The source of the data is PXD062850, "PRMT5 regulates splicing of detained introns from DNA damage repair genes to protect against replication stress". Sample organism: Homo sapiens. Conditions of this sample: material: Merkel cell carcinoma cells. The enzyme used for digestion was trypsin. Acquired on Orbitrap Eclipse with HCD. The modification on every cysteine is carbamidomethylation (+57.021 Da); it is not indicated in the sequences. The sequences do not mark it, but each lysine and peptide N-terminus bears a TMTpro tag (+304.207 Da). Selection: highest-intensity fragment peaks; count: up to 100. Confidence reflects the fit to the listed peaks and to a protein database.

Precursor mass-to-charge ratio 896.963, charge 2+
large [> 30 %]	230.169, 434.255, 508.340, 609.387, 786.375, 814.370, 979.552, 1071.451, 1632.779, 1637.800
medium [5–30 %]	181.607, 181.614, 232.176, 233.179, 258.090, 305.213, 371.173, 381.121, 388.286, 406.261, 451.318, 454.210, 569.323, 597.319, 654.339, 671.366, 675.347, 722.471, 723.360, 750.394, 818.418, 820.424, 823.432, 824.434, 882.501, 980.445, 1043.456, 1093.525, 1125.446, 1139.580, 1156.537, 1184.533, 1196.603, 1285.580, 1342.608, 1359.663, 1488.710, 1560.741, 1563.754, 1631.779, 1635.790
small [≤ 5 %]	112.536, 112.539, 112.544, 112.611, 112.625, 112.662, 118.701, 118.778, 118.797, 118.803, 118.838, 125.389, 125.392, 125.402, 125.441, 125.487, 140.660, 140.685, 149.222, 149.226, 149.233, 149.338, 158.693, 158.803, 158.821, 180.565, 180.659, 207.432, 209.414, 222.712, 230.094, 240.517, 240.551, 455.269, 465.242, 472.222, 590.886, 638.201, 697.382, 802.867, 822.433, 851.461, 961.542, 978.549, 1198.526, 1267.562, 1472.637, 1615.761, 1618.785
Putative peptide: EYGCPCITGK (0.99)
Intensity explained: 62%
Bonds covered: 9 of 9
Residues the ladder does not order: none
Peak annotations: [(451.318, "y_1 +K"), (508.340, "y_2 +G"), (609.387, "y_3 +T"), (722.471, "y_4 +I"), (882.501, "y_5 +C"), (979.552, "y_6 +P"), (1139.580, "y_7 +C"), (1196.603, "y_8 +G"), (1359.663, "y_9 +Y"), (434.255, "b_1 +E"), (597.319, "b_2 +Y"), (654.339, "b_3 +G"), (814.370, "b_4 +C"), (1071.451, "b_6 +PC"), (1184.533, "b_7 +I"), (1285.580, "b_8 +T"), (1342.608, "b_9 +G"), (961.542, "y_6-H2O"), (1267.562, "b_8-H2O"), (406.261, "a_1"), (569.323, "a_2"), (786.375, "a_4"), (1043.456, "a_6"), (1156.537, "a_7"), (230.094, "internal-CP-CO"), (258.090, "internal-CP"), (371.173, "internal-PCI"), (381.121, "internal-YGC"), (472.222, "internal-PCIT"), (305.213, "tag ion")]